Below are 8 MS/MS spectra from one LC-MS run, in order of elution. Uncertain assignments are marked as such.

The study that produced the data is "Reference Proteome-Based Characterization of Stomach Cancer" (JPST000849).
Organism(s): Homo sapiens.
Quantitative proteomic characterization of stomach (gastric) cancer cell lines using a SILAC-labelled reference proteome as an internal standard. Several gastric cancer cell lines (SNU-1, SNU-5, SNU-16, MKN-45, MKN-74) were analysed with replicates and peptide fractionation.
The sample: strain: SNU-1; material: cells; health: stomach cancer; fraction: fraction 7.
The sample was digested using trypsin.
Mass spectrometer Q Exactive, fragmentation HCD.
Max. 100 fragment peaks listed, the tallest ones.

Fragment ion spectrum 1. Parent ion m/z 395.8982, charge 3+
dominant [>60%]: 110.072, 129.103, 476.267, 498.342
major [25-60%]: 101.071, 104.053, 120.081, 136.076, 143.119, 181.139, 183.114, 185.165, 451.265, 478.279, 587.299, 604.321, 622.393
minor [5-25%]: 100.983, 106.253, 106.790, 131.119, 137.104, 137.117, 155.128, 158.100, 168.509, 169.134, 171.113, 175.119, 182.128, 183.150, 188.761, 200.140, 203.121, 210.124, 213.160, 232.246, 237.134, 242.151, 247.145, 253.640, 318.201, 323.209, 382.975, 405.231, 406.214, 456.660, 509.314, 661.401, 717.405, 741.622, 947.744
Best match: QVLQLQASHR[Label:13C(6)], probability 0.99
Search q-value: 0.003
Organism: Homo sapiens
Precursor neutral mass: 1184.673 Da
Matched peaks: 101.07 (a1); 110.07 (imm H); 181.14 (y1); 200.14 (a2); 203.12 (y3++); 210.12 (b2-H2O); 318.20 (y2); 323.21 (b3-H2O); 405.23 (y3); 451.27 (b4-H2O); 476.27 (y4); 587.30 (y5-NH3); 604.32 (y5); 717.41 (y6)

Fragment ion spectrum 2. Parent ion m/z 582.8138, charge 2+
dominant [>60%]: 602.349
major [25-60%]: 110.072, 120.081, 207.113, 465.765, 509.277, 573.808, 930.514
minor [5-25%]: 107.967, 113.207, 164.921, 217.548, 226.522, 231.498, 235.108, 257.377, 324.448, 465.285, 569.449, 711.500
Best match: FSSQIHNLGR[Label:13C(6)], probability 0.65
Precursor neutral mass: 1163.613 Da
Matched peaks: 110.07 (imm H); 120.08 (imm F); 207.11 (a2); 235.11 (b2); 465.29 (y4); 465.77 (y8++); 509.28 (y9++); 573.81 (p-H2O++); 602.35 (y5); 930.51 (y8)

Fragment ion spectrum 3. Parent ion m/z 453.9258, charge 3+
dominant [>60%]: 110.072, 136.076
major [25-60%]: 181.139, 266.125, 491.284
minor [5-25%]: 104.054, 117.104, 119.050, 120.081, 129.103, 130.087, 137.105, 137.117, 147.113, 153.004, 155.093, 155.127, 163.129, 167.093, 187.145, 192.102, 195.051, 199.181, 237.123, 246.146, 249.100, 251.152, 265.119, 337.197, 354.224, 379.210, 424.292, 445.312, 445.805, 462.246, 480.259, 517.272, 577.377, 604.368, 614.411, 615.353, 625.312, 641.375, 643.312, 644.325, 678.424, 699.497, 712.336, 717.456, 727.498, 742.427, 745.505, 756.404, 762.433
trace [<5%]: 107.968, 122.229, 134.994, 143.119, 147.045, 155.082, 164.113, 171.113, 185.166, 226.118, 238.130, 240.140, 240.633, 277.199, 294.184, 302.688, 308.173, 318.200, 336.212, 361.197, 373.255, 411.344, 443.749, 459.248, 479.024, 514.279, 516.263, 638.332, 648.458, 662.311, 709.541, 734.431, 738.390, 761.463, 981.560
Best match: HQITYLIHQAK[Label:13C(6)15N(2)], probability 0.99
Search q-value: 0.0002
Organism: Homo sapiens
Precursor neutral mass: 1358.756 Da
Matched peaks: 110.07 (imm H); 136.08 (imm Y); 137.12 (y1-H2O); 155.13 (y1); 237.12 (internal TY-CO); 238.13 (a2); 240.63 (b4++); 246.15 (y4++); 249.10 (b2-NH3); 251.15 (internal IH); 265.12 (internal TY); 266.13 (b2); 302.69 (y5++); 336.21 (y3-H2O); 337.20 (y3-NH3); 354.22 (y3); 361.20 (b3-H2O); 379.21 (b3); 462.25 (b4-H2O); 480.26 (b4); 491.28 (y4); 604.37 (y5); 625.31 (b5-H2O); 717.46 (y6); 738.39 (b6-H2O); 756.40 (b6); 981.56 (y8)

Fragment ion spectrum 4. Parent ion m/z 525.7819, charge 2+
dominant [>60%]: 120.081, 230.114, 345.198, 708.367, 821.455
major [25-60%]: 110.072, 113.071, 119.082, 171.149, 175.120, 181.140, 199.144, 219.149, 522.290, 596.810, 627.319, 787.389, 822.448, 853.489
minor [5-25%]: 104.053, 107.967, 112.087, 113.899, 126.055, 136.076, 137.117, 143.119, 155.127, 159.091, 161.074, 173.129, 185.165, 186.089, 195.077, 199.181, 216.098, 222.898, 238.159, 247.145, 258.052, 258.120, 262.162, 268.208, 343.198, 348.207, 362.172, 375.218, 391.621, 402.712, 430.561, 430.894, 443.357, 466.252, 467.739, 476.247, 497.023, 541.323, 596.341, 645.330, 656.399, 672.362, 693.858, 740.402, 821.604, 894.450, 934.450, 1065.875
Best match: TQLWFHGR[Label:13C(6)], probability 0.99
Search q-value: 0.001
Organism: Homo sapiens
Precursor neutral mass: 1049.549 Da
Matched peaks: 110.07 (imm H); 120.08 (imm F); 159.09 (imm W); 181.14 (y1); 230.11 (b2); 238.16 (y2); 343.20 (b3); 375.22 (y3); 402.71 (y6-NH3++); 522.29 (y4); 708.37 (y5); 821.46 (y6)

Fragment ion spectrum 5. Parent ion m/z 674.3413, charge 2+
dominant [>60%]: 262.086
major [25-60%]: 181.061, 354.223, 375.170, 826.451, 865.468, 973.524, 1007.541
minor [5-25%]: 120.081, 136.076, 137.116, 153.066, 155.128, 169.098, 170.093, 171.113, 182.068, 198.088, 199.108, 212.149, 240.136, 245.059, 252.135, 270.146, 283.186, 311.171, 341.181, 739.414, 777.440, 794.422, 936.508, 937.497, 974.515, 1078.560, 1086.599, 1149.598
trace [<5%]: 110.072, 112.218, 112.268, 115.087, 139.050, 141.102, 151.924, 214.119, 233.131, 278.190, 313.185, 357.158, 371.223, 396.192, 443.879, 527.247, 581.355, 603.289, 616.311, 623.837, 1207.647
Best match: NM[Oxidation]LFSGTNIAAGK[Label:13C(6)15N(2)], probability 0.90
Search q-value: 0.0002
Precursor neutral mass: 1346.668 Da
Matched peaks: 120.08 (imm F); 137.12 (y1-H2O); 155.13 (y1); 198.09 (b2-CH4SO); 212.15 (y2); 245.06 (b2-NH3); 262.09 (b2); 283.19 (y3); 311.17 (b3-CH4SO); 313.19 (internal IAAG); 354.22 (y4); 357.16 (b3-H2O); 375.17 (b3); 581.36 (y6); 739.41 (y8); 826.45 (y9); 973.52 (y10); 1086.60 (y11)

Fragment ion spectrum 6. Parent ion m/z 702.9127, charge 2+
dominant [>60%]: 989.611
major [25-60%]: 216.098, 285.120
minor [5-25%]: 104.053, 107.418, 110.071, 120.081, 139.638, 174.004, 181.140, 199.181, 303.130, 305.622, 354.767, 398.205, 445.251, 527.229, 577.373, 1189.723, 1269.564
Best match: SQSLPTTLLSPVR[Label:13C(6)], probability 0.90
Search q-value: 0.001
Organism: Homo sapiens
Precursor neutral mass: 1403.811 Da
Matched peaks: 181.14 (y1); 216.10 (b2); 285.12 (b3-H2O); 303.13 (b3); 398.21 (b4-H2O); 577.37 (y5); 989.61 (y9); 1189.72 (y11)

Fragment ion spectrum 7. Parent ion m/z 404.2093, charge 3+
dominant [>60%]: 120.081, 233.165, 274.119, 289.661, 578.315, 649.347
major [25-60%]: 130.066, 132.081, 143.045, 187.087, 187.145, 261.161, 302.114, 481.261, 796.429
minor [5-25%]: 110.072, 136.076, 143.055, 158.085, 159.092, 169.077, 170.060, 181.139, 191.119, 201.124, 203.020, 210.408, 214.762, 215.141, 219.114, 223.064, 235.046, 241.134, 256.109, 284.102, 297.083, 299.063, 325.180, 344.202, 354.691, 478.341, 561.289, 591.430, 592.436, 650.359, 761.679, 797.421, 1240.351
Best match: DWLFAPHYR[Label:13C(6)], probability 0.99
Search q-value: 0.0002
Organism: Homo sapiens
Precursor neutral mass: 1209.606 Da
Matched peaks: 110.07 (imm H); 120.08 (imm F); 136.08 (imm Y); 159.09 (imm W); 181.14 (y1); 191.12 (internal FA-CO); 219.11 (internal FA); 233.17 (internal LF-CO); 241.13 (y3++); 261.16 (internal LF); 274.12 (a2); 284.10 (b2-H2O); 289.66 (y4++); 302.11 (b2); 325.18 (y5++); 344.20 (y2); 481.26 (y3); 561.29 (y4-NH3); 578.32 (y4); 649.35 (y5); 796.43 (y6)

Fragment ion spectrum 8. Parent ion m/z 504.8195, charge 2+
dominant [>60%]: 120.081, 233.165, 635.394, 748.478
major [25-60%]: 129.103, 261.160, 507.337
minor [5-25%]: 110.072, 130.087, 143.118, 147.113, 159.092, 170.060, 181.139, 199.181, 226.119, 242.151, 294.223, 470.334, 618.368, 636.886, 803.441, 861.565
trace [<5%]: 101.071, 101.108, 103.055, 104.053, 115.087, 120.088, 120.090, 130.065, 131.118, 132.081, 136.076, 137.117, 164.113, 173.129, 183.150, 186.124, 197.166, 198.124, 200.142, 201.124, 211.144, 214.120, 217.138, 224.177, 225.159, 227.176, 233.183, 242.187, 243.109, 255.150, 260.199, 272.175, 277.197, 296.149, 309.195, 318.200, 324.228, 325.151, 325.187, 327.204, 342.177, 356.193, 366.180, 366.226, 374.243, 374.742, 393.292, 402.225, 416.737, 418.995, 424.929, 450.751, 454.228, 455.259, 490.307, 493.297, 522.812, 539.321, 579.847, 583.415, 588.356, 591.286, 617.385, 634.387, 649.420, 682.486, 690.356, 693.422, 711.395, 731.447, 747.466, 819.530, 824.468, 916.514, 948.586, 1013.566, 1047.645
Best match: FLIQNVLR[Label:13C(6)], probability 0.99
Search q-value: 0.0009
Organism: Homo sapiens
Precursor neutral mass: 1007.624 Da
Matched peaks: 101.07 (imm Q); 120.08 (imm F); 164.11 (y1-NH3); 181.14 (y1); 186.12 (internal NV-CO); 199.18 (internal LI-CO); 214.12 (internal NV); 227.18 (internal LI); 233.17 (a2); 242.15 (internal IQ); 243.11 (internal QN); 261.16 (b2); 277.20 (y2-NH3); 294.22 (y2); 318.20 (y5++); 327.20 (internal NVL); 342.18 (internal QNV); 356.19 (internal IQN); 366.23 (y6-NH3++); 374.24 (b3); 374.74 (y6++); 393.29 (y3); 455.26 (internal IQNV); 490.31 (y4-NH3); 507.34 (y4); 618.37 (y5-NH3); 635.39 (y5); 731.45 (y6-NH3); 748.48 (y6); 861.57 (y7)